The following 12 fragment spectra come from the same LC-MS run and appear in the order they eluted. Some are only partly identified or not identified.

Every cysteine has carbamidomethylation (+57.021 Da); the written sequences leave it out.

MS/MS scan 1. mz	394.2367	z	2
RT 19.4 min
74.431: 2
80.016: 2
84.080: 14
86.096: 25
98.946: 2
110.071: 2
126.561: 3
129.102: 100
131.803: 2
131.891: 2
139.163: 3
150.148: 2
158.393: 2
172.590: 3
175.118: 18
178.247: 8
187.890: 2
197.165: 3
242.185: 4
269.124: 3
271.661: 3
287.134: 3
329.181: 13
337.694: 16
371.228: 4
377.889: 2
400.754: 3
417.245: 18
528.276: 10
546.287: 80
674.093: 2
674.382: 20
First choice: unidentified

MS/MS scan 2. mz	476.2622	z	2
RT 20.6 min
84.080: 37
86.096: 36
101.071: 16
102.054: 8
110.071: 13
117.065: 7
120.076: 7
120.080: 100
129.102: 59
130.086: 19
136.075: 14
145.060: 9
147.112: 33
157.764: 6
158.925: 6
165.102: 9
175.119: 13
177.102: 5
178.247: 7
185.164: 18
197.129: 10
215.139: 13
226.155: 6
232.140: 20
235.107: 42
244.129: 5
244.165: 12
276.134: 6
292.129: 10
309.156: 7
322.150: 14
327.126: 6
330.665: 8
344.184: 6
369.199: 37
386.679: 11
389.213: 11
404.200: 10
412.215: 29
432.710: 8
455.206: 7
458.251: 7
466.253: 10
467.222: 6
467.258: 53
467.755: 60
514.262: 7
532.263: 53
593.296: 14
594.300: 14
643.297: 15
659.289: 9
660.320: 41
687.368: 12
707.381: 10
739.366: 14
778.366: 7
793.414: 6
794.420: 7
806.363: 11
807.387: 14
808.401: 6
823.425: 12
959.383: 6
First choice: not identified

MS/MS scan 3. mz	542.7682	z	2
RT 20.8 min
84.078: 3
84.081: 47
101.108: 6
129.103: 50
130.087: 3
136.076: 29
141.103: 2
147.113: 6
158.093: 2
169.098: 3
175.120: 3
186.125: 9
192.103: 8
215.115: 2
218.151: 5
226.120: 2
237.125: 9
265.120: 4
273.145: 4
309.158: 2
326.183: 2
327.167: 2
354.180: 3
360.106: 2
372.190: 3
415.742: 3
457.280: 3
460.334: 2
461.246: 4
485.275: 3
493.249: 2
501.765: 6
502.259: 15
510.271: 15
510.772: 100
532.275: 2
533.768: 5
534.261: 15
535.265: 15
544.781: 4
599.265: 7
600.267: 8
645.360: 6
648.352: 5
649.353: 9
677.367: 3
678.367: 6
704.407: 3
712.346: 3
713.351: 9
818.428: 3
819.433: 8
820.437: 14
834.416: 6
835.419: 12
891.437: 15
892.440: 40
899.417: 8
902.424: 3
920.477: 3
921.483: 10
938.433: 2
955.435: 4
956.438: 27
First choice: unidentified
Part of the spectrum fits: KGGELGYM[+15.9949]GR/2 at m/z 542.27, with y(1) 175.12, b(2) 186.13, b(4) 372.19, b(5) 485.28, y(5) 599.27, y(6) 712.35, y(9) 955.44

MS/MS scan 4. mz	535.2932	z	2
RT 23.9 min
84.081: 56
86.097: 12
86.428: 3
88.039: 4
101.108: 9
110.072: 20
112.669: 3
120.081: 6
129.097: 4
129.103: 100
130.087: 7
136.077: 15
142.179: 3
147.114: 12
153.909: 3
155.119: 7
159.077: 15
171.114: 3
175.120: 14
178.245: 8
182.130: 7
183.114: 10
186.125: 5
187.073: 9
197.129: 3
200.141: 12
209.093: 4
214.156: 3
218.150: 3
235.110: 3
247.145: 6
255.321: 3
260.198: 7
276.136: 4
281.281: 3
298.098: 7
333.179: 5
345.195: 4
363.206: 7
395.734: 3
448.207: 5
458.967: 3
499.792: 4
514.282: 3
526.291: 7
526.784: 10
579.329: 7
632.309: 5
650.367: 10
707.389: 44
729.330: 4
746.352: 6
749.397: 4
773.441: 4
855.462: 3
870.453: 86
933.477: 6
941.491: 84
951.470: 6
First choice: no peptide assigned

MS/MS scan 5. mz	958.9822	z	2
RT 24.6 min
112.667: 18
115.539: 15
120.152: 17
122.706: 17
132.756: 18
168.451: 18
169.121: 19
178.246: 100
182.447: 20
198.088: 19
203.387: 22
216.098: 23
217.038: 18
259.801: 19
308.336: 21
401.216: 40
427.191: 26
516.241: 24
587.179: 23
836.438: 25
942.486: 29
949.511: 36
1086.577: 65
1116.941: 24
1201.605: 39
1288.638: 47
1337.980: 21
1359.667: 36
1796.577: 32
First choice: unassigned

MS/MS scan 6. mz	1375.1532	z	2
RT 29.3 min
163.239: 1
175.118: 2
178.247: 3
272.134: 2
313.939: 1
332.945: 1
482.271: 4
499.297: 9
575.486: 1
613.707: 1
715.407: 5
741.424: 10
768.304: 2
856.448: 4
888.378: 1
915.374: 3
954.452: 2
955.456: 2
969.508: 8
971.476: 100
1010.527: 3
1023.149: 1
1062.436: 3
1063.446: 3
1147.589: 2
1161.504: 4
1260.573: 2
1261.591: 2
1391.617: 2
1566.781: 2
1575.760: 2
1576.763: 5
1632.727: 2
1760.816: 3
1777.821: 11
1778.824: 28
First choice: no reliable match

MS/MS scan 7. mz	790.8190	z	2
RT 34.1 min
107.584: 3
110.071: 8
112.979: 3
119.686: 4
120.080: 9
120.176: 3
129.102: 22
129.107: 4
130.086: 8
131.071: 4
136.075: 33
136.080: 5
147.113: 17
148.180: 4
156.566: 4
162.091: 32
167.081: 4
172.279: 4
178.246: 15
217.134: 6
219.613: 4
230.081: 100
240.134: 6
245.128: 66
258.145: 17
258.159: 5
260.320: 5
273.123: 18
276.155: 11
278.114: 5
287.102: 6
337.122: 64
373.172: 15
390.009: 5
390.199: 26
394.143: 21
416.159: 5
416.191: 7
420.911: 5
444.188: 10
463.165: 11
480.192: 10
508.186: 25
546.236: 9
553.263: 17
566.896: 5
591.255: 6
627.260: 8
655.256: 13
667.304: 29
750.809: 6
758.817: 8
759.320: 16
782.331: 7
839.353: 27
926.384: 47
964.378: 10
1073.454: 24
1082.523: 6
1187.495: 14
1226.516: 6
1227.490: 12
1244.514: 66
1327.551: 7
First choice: no confident match

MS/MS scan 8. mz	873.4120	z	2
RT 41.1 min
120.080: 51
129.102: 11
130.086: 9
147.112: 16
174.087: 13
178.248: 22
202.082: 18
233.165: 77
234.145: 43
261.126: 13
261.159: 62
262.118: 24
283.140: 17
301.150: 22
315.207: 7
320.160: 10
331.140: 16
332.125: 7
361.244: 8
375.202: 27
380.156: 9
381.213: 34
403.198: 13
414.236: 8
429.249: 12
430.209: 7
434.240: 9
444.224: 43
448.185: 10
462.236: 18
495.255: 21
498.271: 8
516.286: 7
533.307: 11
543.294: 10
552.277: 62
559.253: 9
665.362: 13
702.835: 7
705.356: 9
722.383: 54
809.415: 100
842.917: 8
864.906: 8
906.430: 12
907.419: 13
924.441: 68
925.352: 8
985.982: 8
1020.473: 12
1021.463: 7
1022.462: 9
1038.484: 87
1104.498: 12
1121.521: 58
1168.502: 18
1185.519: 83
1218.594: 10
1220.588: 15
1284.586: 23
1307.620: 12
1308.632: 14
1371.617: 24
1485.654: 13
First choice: LFNSVM[+15.9949]NNSGLGNFSK at M+1
How sure: fairly confident, 90%
Stretches of unproven order: L1-F2, V5-N8
Assignments:
F immonium: 120.08
y(1)-H2O: 129.10
y(1)-NH3: 130.09
y(1): 147.11
int NS-CO: 174.09
int NS: 202.08
a(2): 233.17
y(2): 234.15
b(2): 261.16
int FN: 262.12
int NSV-H2O: 283.14
int NSV: 301.15
b(3): 375.20
y(3): 381.21
a(4): 434.24
b(4)-H2O: 444.22
int NSVM[+15.9949]: 448.19
b(4): 462.24
y(4): 495.26
b(5)-H2O: 543.29
y(5): 552.28
y(6): 665.36
y(7)-NH3: 705.36
y(7): 722.38
y(8): 809.42
y(9)-NH3: 906.43
y(10)-NH3: 1020.47

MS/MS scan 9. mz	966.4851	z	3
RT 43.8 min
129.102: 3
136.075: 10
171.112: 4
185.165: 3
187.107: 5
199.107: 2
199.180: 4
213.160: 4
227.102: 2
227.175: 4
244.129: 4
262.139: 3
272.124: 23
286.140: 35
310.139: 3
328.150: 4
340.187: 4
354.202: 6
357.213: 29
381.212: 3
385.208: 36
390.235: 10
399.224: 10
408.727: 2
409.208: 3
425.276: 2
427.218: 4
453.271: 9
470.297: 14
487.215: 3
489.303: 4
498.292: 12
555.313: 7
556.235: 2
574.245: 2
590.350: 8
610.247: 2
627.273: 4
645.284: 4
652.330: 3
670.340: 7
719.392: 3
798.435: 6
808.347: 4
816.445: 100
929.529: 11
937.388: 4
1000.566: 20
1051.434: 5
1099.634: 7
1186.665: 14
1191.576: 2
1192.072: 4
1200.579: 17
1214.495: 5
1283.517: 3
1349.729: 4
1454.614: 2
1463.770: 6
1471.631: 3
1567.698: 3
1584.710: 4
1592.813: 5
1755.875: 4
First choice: no peptide assigned

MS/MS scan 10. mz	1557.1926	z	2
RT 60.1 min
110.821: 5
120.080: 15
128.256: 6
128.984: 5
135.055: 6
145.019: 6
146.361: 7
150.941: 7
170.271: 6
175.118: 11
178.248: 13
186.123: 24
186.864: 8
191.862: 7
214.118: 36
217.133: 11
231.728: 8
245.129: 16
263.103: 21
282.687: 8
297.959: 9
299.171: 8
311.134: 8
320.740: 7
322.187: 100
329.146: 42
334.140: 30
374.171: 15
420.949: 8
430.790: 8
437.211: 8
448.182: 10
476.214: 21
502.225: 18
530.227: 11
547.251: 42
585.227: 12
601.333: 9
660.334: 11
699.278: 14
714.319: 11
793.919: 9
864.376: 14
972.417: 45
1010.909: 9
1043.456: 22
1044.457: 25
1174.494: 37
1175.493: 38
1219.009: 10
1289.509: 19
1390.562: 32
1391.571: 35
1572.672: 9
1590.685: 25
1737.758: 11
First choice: no reliable match
Part of the spectrum fits: NVDFALPFENNNFSLTDMAGSNNYDFR/2 at m/z 1556.69, with y(1) 175.12, b(2) 214.12, y(2) 322.19, b(3) 329.15, y(3) 437.21, b(4) 476.21, b(5) 547.25, b(6) 660.33, y(5) 714.32, y(8) 972.42, y(9) 1043.46, y(10) 1174.49, y(12) 1390.56, y(14) 1590.69, y(15) 1737.76

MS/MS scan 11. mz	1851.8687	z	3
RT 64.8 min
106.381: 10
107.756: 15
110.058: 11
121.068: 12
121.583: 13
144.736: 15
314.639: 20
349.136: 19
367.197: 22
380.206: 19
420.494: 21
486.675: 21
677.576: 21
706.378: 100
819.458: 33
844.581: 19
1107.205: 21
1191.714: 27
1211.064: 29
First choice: unidentified

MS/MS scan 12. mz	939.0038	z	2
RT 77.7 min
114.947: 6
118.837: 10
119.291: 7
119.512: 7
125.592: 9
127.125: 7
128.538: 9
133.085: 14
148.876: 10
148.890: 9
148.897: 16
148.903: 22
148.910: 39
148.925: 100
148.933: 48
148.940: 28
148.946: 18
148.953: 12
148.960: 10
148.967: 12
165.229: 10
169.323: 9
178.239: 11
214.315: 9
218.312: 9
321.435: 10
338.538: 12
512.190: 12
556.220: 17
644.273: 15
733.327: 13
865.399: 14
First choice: unidentified

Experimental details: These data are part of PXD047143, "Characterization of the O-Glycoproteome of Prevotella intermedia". Material from Prevotella intermedia ATCC 25611 = DSM 20706 was analysed. Sample conditions: strain: ATCC 25611. Proteolysis: trypsin. Mass spectrometer: Orbitrap Fusion Lumos.